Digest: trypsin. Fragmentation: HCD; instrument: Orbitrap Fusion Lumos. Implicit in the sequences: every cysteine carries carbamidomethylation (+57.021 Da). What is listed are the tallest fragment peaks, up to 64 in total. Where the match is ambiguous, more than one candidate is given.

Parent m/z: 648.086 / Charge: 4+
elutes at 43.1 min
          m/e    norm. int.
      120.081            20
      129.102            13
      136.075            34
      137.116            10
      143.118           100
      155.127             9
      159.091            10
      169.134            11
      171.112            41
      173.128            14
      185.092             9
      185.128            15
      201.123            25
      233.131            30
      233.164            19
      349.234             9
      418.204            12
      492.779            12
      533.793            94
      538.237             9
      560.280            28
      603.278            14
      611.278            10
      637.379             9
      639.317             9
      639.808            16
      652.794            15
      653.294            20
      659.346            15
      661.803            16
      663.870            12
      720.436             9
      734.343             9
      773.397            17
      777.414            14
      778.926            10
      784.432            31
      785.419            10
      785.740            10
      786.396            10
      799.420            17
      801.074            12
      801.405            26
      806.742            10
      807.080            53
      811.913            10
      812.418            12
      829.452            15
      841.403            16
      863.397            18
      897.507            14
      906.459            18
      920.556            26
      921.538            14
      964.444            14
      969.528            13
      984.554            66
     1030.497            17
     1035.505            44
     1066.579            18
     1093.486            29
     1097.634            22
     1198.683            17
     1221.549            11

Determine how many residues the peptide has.
Peptide length = 22 residues.

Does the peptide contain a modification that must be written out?
Affirmative: a heavy SILAC label on R6, oxidation on M20, a heavy SILAC label on K21 and a heavy SILAC label on K22.

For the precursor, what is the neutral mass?
2588.315 Da, i.e. (m/z − 1.00728) × 4.

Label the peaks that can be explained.
120.081 -> immonium F; 136.075 -> immonium Y; 137.116 -> y1-H2O; 143.118 -> a2; 155.127 -> y1; 171.112 -> b2; 492.779 -> y8^2+; 637.379 -> y5; 663.870 -> y11^2+; 720.436 -> y6-CH4SO; 773.397 -> b7; 778.926 -> y13^2+; 784.432 -> y6; 807.080 -> y20^3+; 812.418 -> b21^3+; 897.507 -> y7; 920.556 -> y8-CH4SO; 984.554 -> y8; 1097.634 -> y9; 1198.683 -> y10

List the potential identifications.
1) AVTGYR[Label:13C(6)15N(4)]DPYTEQTISLFQAM[Oxidation]K[Label:13C(6)15N(2)]K[Label:13C(6)15N(2)] [0.99]